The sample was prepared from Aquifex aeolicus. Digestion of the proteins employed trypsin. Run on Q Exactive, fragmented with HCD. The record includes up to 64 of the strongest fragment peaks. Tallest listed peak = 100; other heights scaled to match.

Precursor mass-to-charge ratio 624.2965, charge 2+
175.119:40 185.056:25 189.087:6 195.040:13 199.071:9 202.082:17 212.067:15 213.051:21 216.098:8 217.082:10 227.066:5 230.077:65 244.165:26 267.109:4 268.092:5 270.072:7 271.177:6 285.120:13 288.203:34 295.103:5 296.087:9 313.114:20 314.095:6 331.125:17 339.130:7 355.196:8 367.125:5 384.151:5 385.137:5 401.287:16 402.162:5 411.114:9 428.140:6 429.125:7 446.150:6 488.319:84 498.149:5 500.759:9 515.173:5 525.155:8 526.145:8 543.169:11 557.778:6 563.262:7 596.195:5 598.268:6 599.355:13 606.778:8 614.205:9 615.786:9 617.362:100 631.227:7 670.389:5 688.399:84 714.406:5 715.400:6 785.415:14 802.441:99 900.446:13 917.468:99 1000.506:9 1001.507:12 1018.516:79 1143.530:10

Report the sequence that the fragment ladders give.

For the precursor at m/z 624.2965 in charge state 2+, the neutral mass is 1246.578 Da.

y series (read from the C-terminus; start 19.018, water plus a proton):
y1 175.119: +156.101 = R
y2 288.203: +113.084 = L/I
y3 401.287: +113.084 = L/I
y4 488.319: +87.032 = S
y5 617.362: +129.043 = E
y6 688.399: +71.037 = A
y7 802.441: +114.042 = N
y8 917.468: +115.027 = D
y9 1018.516: +101.048 = T
Subtract the last y ion from the whole peptide (MH+): 229.07 = a gap consistent with D + N

b series, read from the N-terminus, beginning at a proton (1.007):
b2 230.077: +229.070 = a gap consistent with D + N
b3 331.125: +101.048 = T
b4 446.150: +115.025 = D
b6 631.227: +185.077 = a gap consistent with A + N, or G + Q

That gives [229.070 Da]TDNAESLLR; these steps do not settle the rest. L stands for leucine or isoleucine, which have the same mass.

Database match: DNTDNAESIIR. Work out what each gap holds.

Gap 229.070 -> DN (229.070)
Peptide mass: 1246.579 Da (calculated).

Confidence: secure
Marked peaks:
ion	m/z
y1	175.119
y2	288.203
y3	401.287
y4	488.319
y5	617.362
y6	688.399
y7	802.441
y8	917.468
y9	1018.516
b2	230.077
b3	331.125
b4	446.150
b6	631.227
y2-NH3	271.177
y5-H2O	599.355
y6-H2O	670.389
y7-NH3	785.415
y8-NH3	900.446
y9-H2O	1000.506
y9-H2O^2+	500.759
y10-H2O^2+	557.778
b2-H2O	212.067
b2-NH3	213.051
b3-H2O	313.114
b3-NH3	314.095
b4-H2O	428.140
b4-NH3	429.125
b5-NH3	543.169
b6-NH3	614.205
a2	202.082
parent-NH3^2+	615.786
internal TD-CO	189.087
internal TD-H2O	199.071
internal NT	216.098
internal TD	217.082
internal TDNA	402.162